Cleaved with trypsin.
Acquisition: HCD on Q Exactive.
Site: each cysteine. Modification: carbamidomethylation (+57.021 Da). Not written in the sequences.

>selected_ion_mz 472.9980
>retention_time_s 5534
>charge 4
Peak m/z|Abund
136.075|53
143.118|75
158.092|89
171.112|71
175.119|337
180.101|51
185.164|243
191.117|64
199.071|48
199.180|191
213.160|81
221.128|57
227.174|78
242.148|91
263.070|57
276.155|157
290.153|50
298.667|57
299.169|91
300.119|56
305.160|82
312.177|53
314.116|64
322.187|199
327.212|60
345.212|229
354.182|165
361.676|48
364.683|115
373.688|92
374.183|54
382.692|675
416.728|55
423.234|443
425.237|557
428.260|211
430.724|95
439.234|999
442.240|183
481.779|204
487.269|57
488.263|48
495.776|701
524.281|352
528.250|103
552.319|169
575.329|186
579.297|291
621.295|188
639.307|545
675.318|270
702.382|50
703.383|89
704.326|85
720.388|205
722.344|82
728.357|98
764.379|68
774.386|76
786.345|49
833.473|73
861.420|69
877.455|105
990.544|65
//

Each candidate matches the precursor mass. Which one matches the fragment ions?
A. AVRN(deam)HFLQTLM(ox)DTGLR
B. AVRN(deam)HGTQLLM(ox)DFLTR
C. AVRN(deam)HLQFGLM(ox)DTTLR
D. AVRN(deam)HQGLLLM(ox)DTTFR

Choose D, AVRN(deam)HQGLLLM(ox)DTTFR.

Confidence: 0.98
Peak annotations:
a2+ 143.12
y1-NH3+ 158.09
b2+ 171.11
y1+ 175.12
LL-CO internal 199.18
LL internal 227.17
M(ox)D internal 263.07
b5++ 290.15
QGL internal 299.17
y2-NH3+ 305.16
y2+ 322.19
b3+ 327.21
b6++ 354.18
b7-H2O++ 373.69
b7-NH3++ 374.18
b7++ 382.69
y3+ 423.23
b8-NH3++ 430.72
b8++ 439.23
b4+ 442.24
b9++ 495.78
y4+ 524.28
b10++ 552.32
b5+ 579.30
y5-H2O+ 621.30
y5+ 639.31
y6-CH4SO+ 722.34
b7+ 764.38
y6+ 786.35
b8+ 877.46
b9+ 990.54